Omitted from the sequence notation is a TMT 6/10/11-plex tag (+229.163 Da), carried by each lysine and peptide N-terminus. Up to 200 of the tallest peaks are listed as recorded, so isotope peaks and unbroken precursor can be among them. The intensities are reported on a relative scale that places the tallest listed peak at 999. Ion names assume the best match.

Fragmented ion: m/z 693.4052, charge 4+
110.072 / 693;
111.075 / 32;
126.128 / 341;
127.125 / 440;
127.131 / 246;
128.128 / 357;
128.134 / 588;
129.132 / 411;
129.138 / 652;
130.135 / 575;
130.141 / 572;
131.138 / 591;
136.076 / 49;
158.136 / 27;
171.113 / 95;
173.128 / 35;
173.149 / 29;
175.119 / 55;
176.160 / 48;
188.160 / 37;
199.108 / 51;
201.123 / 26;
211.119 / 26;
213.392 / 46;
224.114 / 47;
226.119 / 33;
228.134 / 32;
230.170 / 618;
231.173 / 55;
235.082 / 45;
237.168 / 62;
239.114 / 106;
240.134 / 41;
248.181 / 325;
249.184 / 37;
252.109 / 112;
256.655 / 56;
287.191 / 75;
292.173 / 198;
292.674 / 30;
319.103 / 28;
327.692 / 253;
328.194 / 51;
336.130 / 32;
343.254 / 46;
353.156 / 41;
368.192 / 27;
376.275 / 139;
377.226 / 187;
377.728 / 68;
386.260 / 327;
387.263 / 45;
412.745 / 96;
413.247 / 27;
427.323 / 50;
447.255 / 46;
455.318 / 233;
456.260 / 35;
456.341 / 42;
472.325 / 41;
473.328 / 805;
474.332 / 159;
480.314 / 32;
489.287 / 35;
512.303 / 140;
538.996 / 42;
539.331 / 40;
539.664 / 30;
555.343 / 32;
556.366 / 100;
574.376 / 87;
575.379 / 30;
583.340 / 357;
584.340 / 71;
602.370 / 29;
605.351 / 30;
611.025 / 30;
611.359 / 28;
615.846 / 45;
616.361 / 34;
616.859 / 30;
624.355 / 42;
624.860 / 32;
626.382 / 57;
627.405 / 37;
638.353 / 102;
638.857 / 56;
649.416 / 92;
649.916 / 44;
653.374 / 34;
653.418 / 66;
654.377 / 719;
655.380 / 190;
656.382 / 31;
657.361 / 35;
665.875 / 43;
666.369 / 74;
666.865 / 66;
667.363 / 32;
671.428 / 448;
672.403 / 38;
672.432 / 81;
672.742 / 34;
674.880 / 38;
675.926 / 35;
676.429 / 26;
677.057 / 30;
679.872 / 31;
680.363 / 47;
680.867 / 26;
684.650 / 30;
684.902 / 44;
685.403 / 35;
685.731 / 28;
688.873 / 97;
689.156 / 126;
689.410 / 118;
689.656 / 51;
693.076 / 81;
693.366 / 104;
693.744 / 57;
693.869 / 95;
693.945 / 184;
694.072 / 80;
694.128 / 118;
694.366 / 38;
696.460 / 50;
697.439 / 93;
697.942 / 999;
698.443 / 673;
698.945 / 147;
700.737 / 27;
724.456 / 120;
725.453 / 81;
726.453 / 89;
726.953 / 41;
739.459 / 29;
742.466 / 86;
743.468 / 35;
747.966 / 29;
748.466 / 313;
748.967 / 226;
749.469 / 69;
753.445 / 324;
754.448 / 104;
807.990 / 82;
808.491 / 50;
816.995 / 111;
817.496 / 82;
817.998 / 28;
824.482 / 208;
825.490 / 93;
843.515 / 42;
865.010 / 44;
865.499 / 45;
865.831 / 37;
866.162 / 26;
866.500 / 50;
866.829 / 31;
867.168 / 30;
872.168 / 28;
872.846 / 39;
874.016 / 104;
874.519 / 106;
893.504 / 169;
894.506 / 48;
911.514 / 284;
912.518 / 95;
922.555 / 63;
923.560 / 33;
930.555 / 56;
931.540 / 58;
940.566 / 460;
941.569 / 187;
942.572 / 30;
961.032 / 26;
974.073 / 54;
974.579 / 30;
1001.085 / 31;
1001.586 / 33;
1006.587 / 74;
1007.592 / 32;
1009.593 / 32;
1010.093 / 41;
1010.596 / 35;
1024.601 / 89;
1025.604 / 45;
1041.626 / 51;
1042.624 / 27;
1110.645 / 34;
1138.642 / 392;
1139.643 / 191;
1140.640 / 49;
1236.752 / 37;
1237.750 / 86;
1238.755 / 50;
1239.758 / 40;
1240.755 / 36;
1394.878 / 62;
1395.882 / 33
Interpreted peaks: 376.275 = y1, 473.328 = y2, 237.168 = y2^2, 574.376 = y3, 671.428 = y4, 742.466 = y5, 843.515 = y6, 940.566 = y7, 649.416 = y8^2, 1394.878 = y9, 697.942 = y9^2, 748.466 = y10^2, 816.995 = y11^2, 874.016 = y12^2, 930.555 = y13^2, 974.073 = y14^2, 1009.593 = y15^2, 287.191 = b1, 512.303 = b3, 583.340 = b4, 654.377 = b5, 753.445 = b6, 824.482 = b7, 911.514 = b8, 1024.601 = b9, 1138.642 = b10, 638.353 = b11^2, 688.873 = b12^2, 611.025 = b14^3, 677.057 = b16^3, 700.737 = b17^3, 455.318 = y2-18, 556.366 = y3-18, 653.418 = y4-18, 724.456 = y5-18, 922.555 = y7-18, 739.459 = y10-18^2, 807.990 = y11-18^2, 865.010 = y12-18^2, 865.499 = y12-17^2, 1001.085 = y15-17^2, 893.504 = b8-18, 1006.587 = b9-18, 679.872 = b12-18^2, 680.363 = b12-17^2, 555.343 = a4, 626.382 = a5, 725.453 = a6, 1110.645 = a10, 689.156 = parent-17^4, 171.113 = internal AV, 173.128 = internal SL-28, 199.108 = internal TP, 201.123 = internal SL, 211.119 = internal HT-28, 224.114 = internal NH-28, 226.119 = internal PQ, 228.134 = internal LN, 239.114 = internal HT, 252.109 = internal NH, 353.156 = internal NHT, 368.192 = internal PQAA, 627.405 = internal KPTA, 110.072 = imm(H), 230.170 = intact tag, 126.128 = tag reporter, 127.125 = tag reporter, 127.131 = tag reporter, 128.128 = tag reporter, 128.134 = tag reporter, 129.132 = tag reporter, 129.138 = tag reporter, 130.135 = tag reporter, 130.141 = tag reporter, 131.138 = tag reporter, 111.075 = imm(H) isotope, 231.173 = intact tag isotope, 474.332 = y2 isotope, 575.379 = y3 isotope, 584.340 = b4 isotope, 611.359 = b14^3 isotope, 638.857 = b11^2 isotope, 649.916 = y8^2 isotope, 655.380 = b5 isotope, 656.382 = b5 2nd isotope, 672.432 = y4 isotope, 680.867 = b12-17^2 isotope, 689.410 = parent-17^4 isotope, 689.656 = parent-17^4 2nd isotope, 698.443 = y9^2 isotope, 698.945 = y9^2 2nd isotope, 743.468 = y5 isotope, 748.967 = y10^2 isotope, 749.469 = y10^2 2nd isotope, 754.448 = b6 isotope, 808.491 = y11-18^2 isotope, 817.496 = y11^2 isotope, 817.998 = y11^2 2nd isotope, 825.490 = b7 isotope, 874.519 = y12^2 isotope, 894.506 = b8-18 isotope, 912.518 = b8 isotope, 923.560 = y7-18 isotope, 941.569 = y7 isotope, 942.572 = y7 2nd isotope, 974.579 = y14^2 isotope, 1001.586 = y15-17^2 isotope, 1007.592 = b9-18 isotope, 1010.093 = y15^2 isotope, 1010.596 = y15^2 2nd isotope, 1025.604 = b9 isotope, 1139.643 = b10 isotope, 1140.640 = b10 2nd isotope, 1395.882 = y9 isotope
Peptide candidates:
1. GPQAAVASLNHTPKPTAPTPK (firm)
Modifications: only the fixed ones
Chemical formula: C116[13C]12H211N30[15N]3O34
Monoisotopic mass: 2769.6110 Da
Precursor error: -7.0 ppm
Intensity explained: 78%
Bond coverage: 19 of 20
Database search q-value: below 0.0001
Taxon: Equus caballus
Measured neutral mass: 2769.592 Da
Stretches of unproven order: P2-Q3

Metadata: The sample material stems from Equus caballus. Recorded for this sample: strain: Warmblood; material: gluteus medius muscle; mixed groups: myofibrillar myopathy and control horses in one TMT10 set; extract: RIPA buffer protein extract, tryptic peptides. Enzymatic digestion was performed using trypsin. Data acquired on Q Exactive HF.